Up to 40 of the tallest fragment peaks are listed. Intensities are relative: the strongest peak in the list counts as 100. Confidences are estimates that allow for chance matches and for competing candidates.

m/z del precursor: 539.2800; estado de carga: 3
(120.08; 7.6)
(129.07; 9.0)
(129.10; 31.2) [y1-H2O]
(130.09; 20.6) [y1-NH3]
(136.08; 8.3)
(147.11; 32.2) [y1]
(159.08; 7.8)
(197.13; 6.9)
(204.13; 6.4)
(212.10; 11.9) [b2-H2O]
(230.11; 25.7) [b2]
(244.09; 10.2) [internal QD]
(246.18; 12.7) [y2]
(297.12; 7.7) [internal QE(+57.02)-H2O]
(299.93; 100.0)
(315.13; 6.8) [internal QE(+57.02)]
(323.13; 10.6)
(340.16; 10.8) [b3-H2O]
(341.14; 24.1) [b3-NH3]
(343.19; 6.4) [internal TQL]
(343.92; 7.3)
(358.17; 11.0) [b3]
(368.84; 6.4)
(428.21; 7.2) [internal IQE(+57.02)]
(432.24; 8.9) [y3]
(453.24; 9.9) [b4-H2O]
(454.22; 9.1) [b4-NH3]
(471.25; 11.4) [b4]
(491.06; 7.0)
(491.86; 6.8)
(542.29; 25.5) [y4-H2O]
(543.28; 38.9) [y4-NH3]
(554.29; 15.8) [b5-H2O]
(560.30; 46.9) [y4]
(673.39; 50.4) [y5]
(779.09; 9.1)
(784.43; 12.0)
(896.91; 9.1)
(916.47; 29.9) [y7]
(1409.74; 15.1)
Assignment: QTQLTQDQIQE(+57.02)VK
Confidence: probable, 90%
Alternative assignments: none in contention
Modified residues: carbamidomethylation on E11
Monoisotopic mass: 1614.8213 Da
Precursor error: -1.9 ppm
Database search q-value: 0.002
Organism: Paramecium tetraurelia
Stretches of unproven order: Q1-T2, T5-Q6, D7-Q8

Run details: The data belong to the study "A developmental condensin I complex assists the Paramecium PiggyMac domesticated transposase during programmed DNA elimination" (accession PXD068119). The sample was taken from Paramecium tetraurelia. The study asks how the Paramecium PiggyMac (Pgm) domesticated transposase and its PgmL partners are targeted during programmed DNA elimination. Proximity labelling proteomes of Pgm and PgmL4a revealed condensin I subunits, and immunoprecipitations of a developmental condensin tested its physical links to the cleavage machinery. Proteins were subjected to digestion with trypsin. MS/MS acquired on timsTOF Pro 2.